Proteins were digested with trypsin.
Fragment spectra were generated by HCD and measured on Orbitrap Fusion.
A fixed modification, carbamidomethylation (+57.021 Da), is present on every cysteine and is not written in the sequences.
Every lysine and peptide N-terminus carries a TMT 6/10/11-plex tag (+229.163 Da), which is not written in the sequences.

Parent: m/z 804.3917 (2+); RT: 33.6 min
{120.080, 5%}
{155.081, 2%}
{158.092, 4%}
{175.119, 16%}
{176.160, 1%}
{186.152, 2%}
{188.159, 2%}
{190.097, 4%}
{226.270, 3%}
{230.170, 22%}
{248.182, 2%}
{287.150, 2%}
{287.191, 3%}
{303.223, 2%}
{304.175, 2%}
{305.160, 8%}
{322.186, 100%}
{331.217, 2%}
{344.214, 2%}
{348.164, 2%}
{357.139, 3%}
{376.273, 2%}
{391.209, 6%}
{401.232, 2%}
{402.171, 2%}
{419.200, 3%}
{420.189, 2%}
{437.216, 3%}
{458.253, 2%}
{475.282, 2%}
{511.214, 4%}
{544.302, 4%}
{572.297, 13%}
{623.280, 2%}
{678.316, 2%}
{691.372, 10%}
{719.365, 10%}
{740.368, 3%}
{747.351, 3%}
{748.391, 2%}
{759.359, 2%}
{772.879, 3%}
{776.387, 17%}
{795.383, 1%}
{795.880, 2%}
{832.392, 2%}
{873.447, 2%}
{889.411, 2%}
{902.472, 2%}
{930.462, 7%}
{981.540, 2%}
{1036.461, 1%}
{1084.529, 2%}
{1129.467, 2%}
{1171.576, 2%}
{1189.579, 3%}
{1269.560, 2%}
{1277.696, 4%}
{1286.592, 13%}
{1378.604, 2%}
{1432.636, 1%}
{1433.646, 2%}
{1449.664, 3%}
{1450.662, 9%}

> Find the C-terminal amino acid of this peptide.
R, arginine.

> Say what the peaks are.
y1 +R 175.12
y2 +F 322.19
y3 +N[+0.9840] 437.22
y6 +PGS 678.32
y8 +PG 832.39
y9 +G 889.41
b1 +G 287.19
b2 +G 344.21
b3 +G 401.23
b4 +G 458.25
b5 +N 572.30
b6 +F 719.37
b7 +G 776.39
b8 +P 873.45
b9 +G 930.46
b11 +PG 1084.53
b12 +S 1171.58
b13 +N[+0.9840] 1286.59
b14 +F 1433.65
y1-NH3 158.09
y2-H2O 304.18
y2-NH3 305.16
y3-H2O 419.20
y3-NH3 420.19
b7-NH3 759.36
b13-NH3 1269.56
a5 544.30
a6 691.37
a7 748.39
a9 902.47
p-H2O²⁺ 795.38
p-NH3²⁺ 795.88
internal GP 155.08
internal PGSN[+0.9840] 357.14
internal PGPGSN[+0.9840] 511.21
F immonium 120.08
whole tag 230.17

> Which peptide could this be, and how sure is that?
GGGGNFGPGPGSN[+0.9840]FR
Estimated confidence: 99%
Other contenders: none close

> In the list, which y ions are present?
y1, y2, y3, y6, y8 and y9.